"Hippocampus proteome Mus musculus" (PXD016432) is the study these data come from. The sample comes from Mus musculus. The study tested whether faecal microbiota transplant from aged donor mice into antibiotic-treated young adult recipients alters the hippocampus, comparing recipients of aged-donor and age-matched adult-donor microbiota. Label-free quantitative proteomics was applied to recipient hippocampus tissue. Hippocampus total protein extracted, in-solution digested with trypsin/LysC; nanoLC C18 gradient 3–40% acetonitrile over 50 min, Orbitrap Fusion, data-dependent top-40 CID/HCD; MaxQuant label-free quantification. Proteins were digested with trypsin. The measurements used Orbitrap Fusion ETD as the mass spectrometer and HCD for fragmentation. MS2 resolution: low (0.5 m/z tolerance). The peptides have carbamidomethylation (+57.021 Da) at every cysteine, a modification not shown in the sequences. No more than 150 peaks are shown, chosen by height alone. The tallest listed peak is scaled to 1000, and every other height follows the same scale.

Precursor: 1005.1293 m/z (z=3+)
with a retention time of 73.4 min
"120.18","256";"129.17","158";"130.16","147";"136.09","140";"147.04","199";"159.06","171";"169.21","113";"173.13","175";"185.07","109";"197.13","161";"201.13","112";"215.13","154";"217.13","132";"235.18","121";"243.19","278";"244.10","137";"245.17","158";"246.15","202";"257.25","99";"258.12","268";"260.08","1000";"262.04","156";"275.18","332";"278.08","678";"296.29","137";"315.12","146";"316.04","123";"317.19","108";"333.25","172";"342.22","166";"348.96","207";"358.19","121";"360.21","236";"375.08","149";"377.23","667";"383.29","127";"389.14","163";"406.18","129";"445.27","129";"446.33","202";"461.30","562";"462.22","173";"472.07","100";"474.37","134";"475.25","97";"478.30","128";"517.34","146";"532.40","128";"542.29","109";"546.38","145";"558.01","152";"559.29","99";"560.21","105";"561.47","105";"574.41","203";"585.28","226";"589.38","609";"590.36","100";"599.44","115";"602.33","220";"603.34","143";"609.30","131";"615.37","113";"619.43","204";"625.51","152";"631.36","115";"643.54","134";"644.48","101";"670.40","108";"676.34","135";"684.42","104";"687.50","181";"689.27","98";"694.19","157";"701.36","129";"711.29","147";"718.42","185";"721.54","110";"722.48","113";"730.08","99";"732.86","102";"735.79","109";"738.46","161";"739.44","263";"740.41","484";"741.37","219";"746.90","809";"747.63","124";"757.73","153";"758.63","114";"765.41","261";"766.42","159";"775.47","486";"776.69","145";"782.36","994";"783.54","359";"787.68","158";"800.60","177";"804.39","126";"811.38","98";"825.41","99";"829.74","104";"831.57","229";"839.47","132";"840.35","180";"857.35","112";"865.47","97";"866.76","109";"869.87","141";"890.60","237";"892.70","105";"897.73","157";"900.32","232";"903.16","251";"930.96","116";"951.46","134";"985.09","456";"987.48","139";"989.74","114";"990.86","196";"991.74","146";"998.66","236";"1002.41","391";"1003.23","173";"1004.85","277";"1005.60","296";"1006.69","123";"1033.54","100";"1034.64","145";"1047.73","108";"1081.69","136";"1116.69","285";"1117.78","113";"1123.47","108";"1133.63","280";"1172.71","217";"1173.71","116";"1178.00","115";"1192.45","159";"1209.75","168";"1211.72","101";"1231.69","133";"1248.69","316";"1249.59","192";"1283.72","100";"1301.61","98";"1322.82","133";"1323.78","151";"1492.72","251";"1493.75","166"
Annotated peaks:
- y1 +K, 147.04
- y2 +Q, 275.18
- y3 +W, 461.30
- y4 +A, 532.40
- y5 +G, 589.38
- y6 +W, 775.47
- y7 +D, 890.60
- y9 +QD, 1133.63
- y10 +D, 1248.69
- y12 +PF, 1492.72
- y12²⁺, 746.90
- y13²⁺ +D, 804.39
- y19²⁺, 1116.69
- b2 +(+43.01)-SF, 278.08
- b3 +V, 377.23
- b5 +QN, 619.43
- b6 +Y, 782.36
- b2-H2O, 260.08
- imm F, 120.18
- imm Y, 136.09
- imm W, 159.06
- y3 13C, 462.22
- y5 13C, 590.36
- b6 13C, 783.54
- y10 13C, 1249.59
- y12 13C, 1493.75
Best match: (+43.01)-SFVQNYPVVSIEDPFDQDDWGAWQK (confidence 85%)
Theoretical neutral mass: 3012.3566 Da
Mass error: +3.1 ppm
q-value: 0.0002
From protein: Alpha-enolase (Eno1, P17182)
Position in protein: 282-306
Species: Mus musculus